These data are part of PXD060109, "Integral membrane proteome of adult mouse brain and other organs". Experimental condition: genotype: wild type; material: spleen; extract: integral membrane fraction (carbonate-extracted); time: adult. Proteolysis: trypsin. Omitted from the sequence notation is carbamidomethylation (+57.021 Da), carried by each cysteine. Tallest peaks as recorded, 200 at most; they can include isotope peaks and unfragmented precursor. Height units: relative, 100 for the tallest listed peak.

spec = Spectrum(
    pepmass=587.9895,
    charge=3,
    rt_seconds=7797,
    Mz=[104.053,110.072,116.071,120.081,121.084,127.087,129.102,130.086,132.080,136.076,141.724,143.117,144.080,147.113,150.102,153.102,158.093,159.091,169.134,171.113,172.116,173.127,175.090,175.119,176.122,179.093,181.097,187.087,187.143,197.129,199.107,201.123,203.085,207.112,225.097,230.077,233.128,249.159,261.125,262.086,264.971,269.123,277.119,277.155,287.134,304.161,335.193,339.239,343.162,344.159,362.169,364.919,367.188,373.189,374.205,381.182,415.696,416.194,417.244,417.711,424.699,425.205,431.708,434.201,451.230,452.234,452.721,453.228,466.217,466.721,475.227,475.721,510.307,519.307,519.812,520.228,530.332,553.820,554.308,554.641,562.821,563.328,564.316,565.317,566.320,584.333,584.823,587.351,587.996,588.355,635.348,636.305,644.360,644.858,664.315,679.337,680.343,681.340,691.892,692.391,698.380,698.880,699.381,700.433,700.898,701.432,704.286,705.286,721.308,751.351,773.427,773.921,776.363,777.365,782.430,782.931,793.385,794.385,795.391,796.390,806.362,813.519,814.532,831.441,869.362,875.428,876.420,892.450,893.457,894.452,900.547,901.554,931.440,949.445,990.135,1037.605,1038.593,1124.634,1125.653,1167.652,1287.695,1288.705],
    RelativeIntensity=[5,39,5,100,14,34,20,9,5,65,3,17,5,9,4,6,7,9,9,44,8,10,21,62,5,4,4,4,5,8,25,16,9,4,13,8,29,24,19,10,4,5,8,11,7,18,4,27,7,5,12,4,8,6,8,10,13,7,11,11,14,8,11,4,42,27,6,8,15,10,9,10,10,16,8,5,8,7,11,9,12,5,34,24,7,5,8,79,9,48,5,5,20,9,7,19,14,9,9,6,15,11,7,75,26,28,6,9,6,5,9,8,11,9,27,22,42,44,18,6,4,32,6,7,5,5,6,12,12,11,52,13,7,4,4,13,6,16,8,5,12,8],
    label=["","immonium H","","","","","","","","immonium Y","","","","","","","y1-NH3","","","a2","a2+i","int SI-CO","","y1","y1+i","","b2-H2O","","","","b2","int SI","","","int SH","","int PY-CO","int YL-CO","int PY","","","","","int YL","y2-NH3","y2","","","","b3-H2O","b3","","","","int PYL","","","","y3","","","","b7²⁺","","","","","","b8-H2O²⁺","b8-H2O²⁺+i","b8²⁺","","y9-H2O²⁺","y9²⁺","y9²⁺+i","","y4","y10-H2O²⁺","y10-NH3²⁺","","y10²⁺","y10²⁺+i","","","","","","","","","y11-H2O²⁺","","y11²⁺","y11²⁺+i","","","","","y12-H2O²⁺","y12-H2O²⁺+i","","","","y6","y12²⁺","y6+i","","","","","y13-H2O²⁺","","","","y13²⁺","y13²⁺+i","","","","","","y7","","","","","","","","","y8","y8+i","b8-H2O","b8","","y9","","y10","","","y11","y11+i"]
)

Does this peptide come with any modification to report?
No reportable modification.

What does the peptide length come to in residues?
Length: 15 residues.

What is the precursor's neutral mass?
Subtract 1.00728 from the m/z and multiply the result by 3: 1760.947 Da.

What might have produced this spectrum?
{"TPYLYSHSILGLLER": 0.99}

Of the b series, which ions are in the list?
b2, b3, b7 and b8.

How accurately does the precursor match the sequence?
Theory gives m/z 587.9893; the error is then +0.3 ppm.

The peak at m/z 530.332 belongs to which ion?
At m/z 530.332: y4, corresponding to the last 4 residues (LLER), charge 1+.